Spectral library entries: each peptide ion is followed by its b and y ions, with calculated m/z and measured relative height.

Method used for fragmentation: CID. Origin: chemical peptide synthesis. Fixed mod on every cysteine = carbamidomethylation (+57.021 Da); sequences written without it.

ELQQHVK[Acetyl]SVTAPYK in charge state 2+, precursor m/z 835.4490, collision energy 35
310.176 2 y2+
407.229 28 y3+
478.266 8 y4+
579.314 12 y5+
586.327 5 y10++
636.310 6 b5+
650.356 2 y11++
678.382 4 y6+
714.386 100 y12++
735.378 11 b6+
762.396 1 b13++
765.414 17 y7+
770.928 8 y13++
905.484 10 b7+
935.520 26 y8+
992.516 2 b8+
1034.588 23 y9+
1091.584 15 b9+
1171.647 19 y10+
1192.632 4 b10+
1263.669 15 b11+
1299.706 5 y11+
1427.764 2 y12+
1523.785 1 b13+

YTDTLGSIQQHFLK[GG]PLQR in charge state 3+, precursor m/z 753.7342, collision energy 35
265.118 5 b2+
378.230 3 y5++
380.145 5 b3+
434.772 2 y6++
481.193 7 b4+
508.306 2 y7++
513.314 23 y4+
576.835 9 y8++
594.277 17 b5+
622.799 2 b11++
640.865 4 y9++
651.298 5 b6+
696.333 15 b12++
704.894 13 y10++
738.330 4 b7+
761.436 5 y11++
804.952 37 y12++
833.463 100 y13++
851.415 3 b8+
868.536 5 y6+
873.944 4 b14++
890.005 16 y14++
940.529 29 y15++
979.013 2 b16++
979.473 3 b9+
998.042 36 y16++
1015.605 4 y7+
1043.042 1 b17++
1048.566 6 y17++
1152.664 2 y8+

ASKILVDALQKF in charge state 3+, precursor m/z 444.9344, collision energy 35
159.076 4 b2+
166.086 13 y1+
211.624 3 y3++
257.173 3 b5++
268.166 13 y4++
287.171 3 b3+
294.181 11 y2+
303.684 23 y5++
306.708 13 b6++
361.198 31 y6++
364.221 32 b7++
399.740 33 b8++
400.255 28 b4+
410.732 13 y7++
422.240 100 y3+
456.282 11 b9++
467.274 2 y8++
513.340 18 b5+
520.311 7 b10++
523.816 1 y9++
535.324 48 y4+
584.358 40 b11++
587.863 22 y10++
606.361 19 y5+
612.408 33 b6+
631.379 6 y11++
721.388 25 y6+
727.435 17 b7+
798.472 24 b8+
911.556 2 b9+
1039.615 6 b10+

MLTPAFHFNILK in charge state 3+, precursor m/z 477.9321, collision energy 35
245.132 11 b2+
346.180 9 b3+
386.229 2 y6++
399.702 5 b7++
443.232 2 b4+
459.763 12 y7++
473.236 1 b8++
487.324 2 y4+
495.282 5 y8++
543.808 52 y9++
586.800 4 b10++
594.332 100 y10++
634.392 7 y5+
643.342 4 b11++
650.874 64 y11++
771.451 1 y6+

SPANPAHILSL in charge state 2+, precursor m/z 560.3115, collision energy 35
185.092 4 b2+
219.134 47 y2+
256.129 12 b3+
332.218 8 y3+
338.164 12 b7++
370.172 33 b4+
375.729 2 y7++
394.706 52 b8++
445.302 7 y4+
451.248 72 b9++
467.225 2 b5+
468.269 7 y9++
494.764 100 b10++
516.795 22 y10++
538.262 10 b6+
582.361 8 y5+
653.398 2 y6+
675.321 17 b7+
750.451 64 y7+
788.405 37 b8+
864.494 19 y8+
901.489 96 b9+
935.531 12 y9+
988.521 10 b10+